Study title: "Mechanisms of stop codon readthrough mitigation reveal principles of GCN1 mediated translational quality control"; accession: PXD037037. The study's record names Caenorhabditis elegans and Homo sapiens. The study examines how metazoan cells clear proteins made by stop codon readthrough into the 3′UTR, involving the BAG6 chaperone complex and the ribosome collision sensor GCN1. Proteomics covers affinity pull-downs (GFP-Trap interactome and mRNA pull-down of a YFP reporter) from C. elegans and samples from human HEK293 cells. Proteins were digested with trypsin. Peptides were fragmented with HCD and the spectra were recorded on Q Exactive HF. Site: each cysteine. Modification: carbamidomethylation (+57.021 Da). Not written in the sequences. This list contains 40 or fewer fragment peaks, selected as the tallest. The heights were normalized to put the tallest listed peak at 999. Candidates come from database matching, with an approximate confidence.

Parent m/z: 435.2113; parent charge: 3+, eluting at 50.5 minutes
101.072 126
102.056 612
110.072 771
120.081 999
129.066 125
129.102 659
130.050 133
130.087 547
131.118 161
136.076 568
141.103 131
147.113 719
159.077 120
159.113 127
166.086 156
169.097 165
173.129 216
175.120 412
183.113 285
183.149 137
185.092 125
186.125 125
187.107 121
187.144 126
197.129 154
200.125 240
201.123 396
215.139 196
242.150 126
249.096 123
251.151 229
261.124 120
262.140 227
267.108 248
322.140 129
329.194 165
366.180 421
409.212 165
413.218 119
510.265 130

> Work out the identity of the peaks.
147.113 is y1; 262.140 is y2; 409.212 is y3; 510.265 is y4; 251.151 is b2; 366.180 is b3; 129.102 is y1-H2O; 130.087 is y1-NH3; 102.056 is immonium E; 110.072 is immonium H; 120.081 is immonium F

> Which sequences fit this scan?
IHDIEEGTFDK (prob. 0.99)

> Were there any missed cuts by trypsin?
No, none.

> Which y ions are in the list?
y1, y2, y3 and y4.

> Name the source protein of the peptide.
Leucine-rich repeat-containing protein egg-6 (egg-6, P90920, Caenorhabditis elegans), residues 401 to 411.